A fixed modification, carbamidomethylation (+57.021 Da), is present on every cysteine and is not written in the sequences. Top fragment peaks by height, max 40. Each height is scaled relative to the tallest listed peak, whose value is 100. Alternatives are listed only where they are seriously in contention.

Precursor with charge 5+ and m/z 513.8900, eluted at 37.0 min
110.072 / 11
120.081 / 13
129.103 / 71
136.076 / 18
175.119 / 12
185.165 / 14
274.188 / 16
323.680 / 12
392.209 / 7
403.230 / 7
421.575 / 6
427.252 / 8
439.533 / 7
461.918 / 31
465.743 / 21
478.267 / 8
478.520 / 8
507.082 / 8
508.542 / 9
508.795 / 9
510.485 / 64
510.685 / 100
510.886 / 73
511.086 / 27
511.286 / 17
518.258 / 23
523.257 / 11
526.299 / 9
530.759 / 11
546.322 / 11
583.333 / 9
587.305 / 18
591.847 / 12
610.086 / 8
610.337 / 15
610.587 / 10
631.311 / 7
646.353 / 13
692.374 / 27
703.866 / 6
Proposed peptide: KLREEGKVIEPLKDFHKDEVR
Confidence: 0.99
Lower-ranked matches: none
Modifications: none
Monoisotopic mass: 2564.4075 Da
Precursor error: +2.4 ppm
Intensity explained: 67%
Source protein: GMP synthase [glutamine-hydrolyzing] (GMPS, P49915)
Position in protein: 400-420
Species: Homo sapiens
Precursor neutral mass: 2564.414 Da
Annotated peaks:
510.685	precursor-NH3 5+ 13C
510.886	precursor-NH3 5+ 13C2
510.485	precursor-NH3 5+
461.918	y11 3+
511.086	precursor-NH3 5+ 13C3
692.374	y11 2+
518.258	y4
465.743	y7 2+
587.305	y9 2+
274.188	y2
646.353	y5
120.081	immonium F
591.847	b10 2+
175.119	y1
323.680	y5 2+
523.257	y8 2+
110.072	immonium H
583.333	b10-NH3 2+
427.252	b11 3+
392.209	y6 2+
403.230	y3

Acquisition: organism=Homo sapiens. Conditions of this sample: strain: K562; material: cytoplasmic fraction; extract: total protein; method: nanoLC-MS/MS Q Exactive Plus, data-dependent; fraction: unfractionated. Digested with trypsin. The data were collected using HCD fragmentation.